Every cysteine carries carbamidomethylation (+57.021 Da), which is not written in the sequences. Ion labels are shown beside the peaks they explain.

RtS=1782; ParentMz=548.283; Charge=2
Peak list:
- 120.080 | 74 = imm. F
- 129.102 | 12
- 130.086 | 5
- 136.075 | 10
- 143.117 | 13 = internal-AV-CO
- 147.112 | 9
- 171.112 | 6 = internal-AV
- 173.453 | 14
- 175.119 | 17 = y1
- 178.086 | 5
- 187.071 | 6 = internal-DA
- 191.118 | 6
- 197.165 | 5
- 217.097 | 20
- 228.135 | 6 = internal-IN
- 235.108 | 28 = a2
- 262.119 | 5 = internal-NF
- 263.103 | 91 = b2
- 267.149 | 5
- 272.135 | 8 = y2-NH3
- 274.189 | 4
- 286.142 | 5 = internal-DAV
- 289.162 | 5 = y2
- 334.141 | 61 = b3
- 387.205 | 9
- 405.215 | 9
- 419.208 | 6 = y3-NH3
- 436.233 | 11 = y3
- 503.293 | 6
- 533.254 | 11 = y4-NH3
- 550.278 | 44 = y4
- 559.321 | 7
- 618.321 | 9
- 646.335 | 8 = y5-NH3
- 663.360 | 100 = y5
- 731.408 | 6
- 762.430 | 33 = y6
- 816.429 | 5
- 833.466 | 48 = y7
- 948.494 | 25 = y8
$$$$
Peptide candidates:
- FDAVINFNR [99%]
Mods: none
Molecular formula: C50H74N14O14
Matched intensity: 81%
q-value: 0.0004
Taxon: Fusobacterium nucleatum
Precursor neutral mass: 1094.551 Da
Order not shown by the fragments: none

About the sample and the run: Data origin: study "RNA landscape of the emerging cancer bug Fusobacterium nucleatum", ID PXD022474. The biological material was derived from Fusobacterium nucleatum subsp. nucleatum ATCC 23726. Conditions of this sample: strain: ATCC 23726. Proteolysis: trypsin. Data were collected with HCD fragmentation on Orbitrap Fusion.